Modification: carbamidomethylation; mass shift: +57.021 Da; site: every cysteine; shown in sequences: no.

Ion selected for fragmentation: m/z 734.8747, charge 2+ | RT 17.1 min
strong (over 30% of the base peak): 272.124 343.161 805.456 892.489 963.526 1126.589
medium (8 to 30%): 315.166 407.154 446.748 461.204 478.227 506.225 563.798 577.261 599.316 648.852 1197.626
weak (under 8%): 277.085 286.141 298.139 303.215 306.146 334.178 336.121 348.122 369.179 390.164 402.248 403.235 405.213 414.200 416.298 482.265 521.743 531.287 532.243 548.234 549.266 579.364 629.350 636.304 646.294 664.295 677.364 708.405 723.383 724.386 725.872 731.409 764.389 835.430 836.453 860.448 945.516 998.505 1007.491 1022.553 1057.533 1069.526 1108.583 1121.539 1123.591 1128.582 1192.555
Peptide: GDVAYASPEYLRK (firm)
Chemical formula: C66H101N17O21 | Mass error: -0.6 ppm | Share of listed intensity explained: 81% | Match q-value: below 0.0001 | Taxon: Myxococcus xanthus | Stretches of unproven order: G1-D2, R12-K13
Marked peaks:
ion	m/z
y2	303.215
y3	416.298
y4	579.364
y5	708.405
y6	805.456
y6++	403.235
y7	892.489
y7++	446.748
y8	963.526
y8++	482.265
y9	1126.589
y9++	563.798
y10	1197.626
y10++	599.316
y11++	648.852
b3	272.124
b4	343.161
b5	506.225
b6	577.261
b7	664.295
y8-H2O	945.516
y9-H2O	1108.583
a4	315.166
a5	478.227
a6	549.266
parent-H2O++	725.872
int DVA	286.141
int AYA	306.146
int VAY	334.178
int PEY	390.164
int VAYA	405.213

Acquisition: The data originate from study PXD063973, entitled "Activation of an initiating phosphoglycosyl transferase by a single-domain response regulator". Sample from Myxococcus xanthus DK 1622. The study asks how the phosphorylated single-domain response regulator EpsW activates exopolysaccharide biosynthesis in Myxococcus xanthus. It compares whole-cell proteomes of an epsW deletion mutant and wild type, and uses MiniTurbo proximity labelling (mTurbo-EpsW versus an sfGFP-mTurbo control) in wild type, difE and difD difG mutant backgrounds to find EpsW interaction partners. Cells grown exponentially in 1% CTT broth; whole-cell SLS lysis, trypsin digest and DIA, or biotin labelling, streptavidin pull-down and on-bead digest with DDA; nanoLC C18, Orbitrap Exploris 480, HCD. Recorded for this sample: strain: DK1622 background; material: cells. Protease for the digest: trypsin. MS instrument: Orbitrap Exploris 480 | fragmentation: HCD.